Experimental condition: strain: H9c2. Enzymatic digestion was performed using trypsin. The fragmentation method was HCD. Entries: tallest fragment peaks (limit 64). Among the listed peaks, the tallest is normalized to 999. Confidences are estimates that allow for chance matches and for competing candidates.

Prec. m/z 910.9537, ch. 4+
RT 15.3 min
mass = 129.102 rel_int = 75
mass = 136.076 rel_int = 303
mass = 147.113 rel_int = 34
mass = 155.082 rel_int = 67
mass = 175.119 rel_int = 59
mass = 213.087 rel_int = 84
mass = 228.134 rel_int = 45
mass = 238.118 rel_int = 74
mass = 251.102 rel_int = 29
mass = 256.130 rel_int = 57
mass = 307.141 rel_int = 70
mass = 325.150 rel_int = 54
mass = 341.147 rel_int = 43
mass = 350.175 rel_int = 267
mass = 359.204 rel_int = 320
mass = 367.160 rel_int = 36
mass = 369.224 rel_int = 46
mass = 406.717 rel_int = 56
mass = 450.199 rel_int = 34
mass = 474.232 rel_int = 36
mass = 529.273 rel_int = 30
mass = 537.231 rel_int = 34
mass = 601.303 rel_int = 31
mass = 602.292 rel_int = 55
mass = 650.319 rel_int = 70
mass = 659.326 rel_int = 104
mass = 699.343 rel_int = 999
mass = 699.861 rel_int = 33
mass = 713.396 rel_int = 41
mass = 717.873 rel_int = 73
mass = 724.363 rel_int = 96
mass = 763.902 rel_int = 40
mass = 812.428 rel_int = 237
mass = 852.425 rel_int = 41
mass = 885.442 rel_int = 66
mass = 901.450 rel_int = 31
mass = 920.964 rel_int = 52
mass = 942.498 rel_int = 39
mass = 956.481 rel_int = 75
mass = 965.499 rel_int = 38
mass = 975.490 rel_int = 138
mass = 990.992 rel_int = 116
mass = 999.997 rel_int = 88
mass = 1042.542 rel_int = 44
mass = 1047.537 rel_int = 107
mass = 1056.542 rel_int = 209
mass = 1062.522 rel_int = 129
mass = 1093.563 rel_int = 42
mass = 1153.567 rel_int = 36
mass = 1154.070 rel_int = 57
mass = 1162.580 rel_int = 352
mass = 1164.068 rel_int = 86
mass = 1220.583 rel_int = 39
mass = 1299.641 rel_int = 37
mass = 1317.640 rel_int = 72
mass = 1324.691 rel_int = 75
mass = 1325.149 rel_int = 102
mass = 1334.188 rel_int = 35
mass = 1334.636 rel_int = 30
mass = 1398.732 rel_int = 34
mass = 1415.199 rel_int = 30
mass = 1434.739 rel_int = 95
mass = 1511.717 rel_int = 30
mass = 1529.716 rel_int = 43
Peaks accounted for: 175.12 y1+ +R, 359.20 y3+ +PS, 474.23 y4+ +D, 602.29 y5+ +Q, 699.34 y6+ +P, 350.18 y6++, 812.43 y7+ +L, 406.72 y7++, 975.49 y8+ +Y, 1062.52 y9+ +S, 1220.58 y11+ +GT, 1317.64 y12+ +P, 659.33 y12++, 1529.72 y14+ +PD, 529.27 b4+, 713.40 b6+ +AI, 942.50 b8+ +TQ, 1398.73 b12+, 763.90 b13++ +Q, 885.44 b15++ +NE, 920.96 b16++ +A, 956.48 b17++ +A, 1000.00 b18++ +S, 1056.54 b19++ +L, 1162.58 b21++ +PD, 1415.20 b26++, 1299.64 y12-H2O+, 650.32 y12-H2O++, 1511.72 y14-H2O+, 990.99 b18-H2O++, 1047.54 b19-H2O++, 1153.57 b21-H2O++, 1154.07 b21-NH3++, 1325.15 b25-NH3++, 155.08 PG internal, 213.09 PD internal, 238.12 PGT-H2O internal, 251.10 SY internal, 256.13 PGT internal, 341.15 PQD internal, 367.16 PDPG internal, 136.08 Imm-Y
Interpretation: KREDAITQQNTIQNEAASLPDPGTSYLPQDPSR
Reliability: firm
Calculated mass: 3639.7765 Da
Mass error: +2.5 ppm
Backbone bonds with an ion: 20 of 32
Residues the ladder does not order: K1-D4, A5-I6, T7-Q8, Q9-I12, N14-E15, P20-D21, G23-T24, P31-S32